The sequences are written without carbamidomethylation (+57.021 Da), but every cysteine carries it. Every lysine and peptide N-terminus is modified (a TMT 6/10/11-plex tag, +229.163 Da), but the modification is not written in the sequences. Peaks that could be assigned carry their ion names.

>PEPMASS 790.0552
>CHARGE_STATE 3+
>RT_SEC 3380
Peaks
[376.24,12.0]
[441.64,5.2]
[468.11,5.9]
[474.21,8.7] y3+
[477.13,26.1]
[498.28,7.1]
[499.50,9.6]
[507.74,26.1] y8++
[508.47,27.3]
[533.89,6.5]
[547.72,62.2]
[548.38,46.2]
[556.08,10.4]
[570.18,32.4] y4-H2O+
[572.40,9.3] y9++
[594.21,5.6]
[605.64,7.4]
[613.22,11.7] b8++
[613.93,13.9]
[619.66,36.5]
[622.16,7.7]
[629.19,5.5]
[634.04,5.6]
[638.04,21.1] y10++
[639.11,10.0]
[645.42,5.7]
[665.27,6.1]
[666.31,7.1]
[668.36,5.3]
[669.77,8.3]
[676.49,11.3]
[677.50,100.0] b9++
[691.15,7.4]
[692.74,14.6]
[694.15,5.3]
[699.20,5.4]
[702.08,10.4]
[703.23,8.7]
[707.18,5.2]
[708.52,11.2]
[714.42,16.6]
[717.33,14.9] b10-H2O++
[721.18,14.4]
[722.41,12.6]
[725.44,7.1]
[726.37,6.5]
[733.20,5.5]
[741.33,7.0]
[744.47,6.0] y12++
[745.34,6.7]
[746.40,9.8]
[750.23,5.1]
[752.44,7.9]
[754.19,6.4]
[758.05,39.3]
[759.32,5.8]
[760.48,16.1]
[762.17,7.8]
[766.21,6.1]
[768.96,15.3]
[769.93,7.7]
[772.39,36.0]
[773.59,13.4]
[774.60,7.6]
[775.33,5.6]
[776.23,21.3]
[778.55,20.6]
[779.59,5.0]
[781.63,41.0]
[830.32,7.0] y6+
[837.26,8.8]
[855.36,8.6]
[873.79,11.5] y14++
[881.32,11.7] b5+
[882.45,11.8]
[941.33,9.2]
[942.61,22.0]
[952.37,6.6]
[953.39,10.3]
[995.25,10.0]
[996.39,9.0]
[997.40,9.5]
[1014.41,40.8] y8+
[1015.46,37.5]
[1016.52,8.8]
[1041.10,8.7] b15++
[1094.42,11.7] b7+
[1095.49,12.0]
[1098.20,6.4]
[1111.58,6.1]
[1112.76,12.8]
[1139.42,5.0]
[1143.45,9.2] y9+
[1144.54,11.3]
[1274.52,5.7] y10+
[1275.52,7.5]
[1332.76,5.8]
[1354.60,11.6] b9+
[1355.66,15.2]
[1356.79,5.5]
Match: TYQVCNVMEPSQNNWLR (90%)
Molecular formula: C99[13C]4H159N28[15N]O31S2
Explained intensity: 26%
Bonds covered: 8 of 16
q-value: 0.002
Source protein: Ephrin type-A receptor 4 (EPHA4, P54764)
Protein's organism: Homo sapiens
Residues the ladder does not order: T1-Q3, V4-C5, N6-V7, P10-S11, Q12-N14, L16-R17

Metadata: Source species: Homo sapiens. Sample details: material: cells (streptavidin-enriched proximity-labeled proteins); genotype: doxycycline-inducible AT1R-APEX overexpression; extract: biotin-streptavidin enrichment; method: TMT multiplexed labeling, Orbitrap. Protease: trypsin. The peptide ions were fragmented by CID. The fragment scans are low resolution (about ±0.5 m/z).